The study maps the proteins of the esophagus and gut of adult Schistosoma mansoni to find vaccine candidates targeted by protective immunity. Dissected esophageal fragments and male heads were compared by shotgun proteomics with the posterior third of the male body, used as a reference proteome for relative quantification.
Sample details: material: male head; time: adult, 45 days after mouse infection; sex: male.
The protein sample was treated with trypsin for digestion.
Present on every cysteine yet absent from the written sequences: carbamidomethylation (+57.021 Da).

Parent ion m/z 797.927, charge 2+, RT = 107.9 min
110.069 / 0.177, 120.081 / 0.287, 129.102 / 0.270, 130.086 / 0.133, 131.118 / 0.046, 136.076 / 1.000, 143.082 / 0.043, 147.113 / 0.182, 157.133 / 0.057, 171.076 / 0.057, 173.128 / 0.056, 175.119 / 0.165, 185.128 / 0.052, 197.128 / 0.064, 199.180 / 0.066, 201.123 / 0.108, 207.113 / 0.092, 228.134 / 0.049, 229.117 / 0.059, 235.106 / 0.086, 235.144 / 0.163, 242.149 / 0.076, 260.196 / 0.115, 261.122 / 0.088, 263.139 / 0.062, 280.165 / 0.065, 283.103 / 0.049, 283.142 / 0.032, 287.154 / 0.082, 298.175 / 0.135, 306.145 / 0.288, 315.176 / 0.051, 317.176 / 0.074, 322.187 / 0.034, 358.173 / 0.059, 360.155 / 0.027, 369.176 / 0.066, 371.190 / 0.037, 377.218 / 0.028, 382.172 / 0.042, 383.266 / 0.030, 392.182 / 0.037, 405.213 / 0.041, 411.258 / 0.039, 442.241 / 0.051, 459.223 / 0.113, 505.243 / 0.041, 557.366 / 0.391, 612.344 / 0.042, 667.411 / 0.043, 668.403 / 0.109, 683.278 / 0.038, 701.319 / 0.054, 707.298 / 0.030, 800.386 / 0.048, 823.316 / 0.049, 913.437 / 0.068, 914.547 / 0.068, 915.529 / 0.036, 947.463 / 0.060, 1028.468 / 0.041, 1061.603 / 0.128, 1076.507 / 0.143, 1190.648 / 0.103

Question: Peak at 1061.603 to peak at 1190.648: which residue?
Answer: It works out to 129.045, which fits glutamate (E) (residue mass 129.043).

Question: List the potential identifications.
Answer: AAYVEFTQQPSIIK (99%)

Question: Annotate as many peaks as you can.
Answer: 120.081 F immonium; 129.102 y1-H2O; 130.086 y1-NH3; 136.076 Y immonium; 143.082 b2; 147.113 y1; 173.128 int. SI-CO; 201.123 int. SI; 207.113 int. AY-CO; 229.117 int. VE; 235.106 int. AY; 235.144 int. YV-CO; 260.196 y2; 263.139 int. YV; 280.165 int. PSI-H2O; 298.175 int. PSI; 306.145 b3; 358.173 int. TQQ; 377.218 a4; 392.182 int. YVE; 405.213 b4; 411.258 int. PSII; 505.243 int. FTQQ; 557.366 y5; 667.411 y6-H2O; 668.403 y6-NH3; 1061.603 y9; 1190.648 y10

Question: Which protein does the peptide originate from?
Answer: Putative sfrs11 protein (G4V7Z2), residues 205 to 218 (shared; other genes: 1).

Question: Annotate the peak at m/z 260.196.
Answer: m/z: 260.196 | Ion: y2 | Description: the last 2 residues (IK), charge 1+

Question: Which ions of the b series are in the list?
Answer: b2, b3 and b4.

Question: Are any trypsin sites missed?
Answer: None present.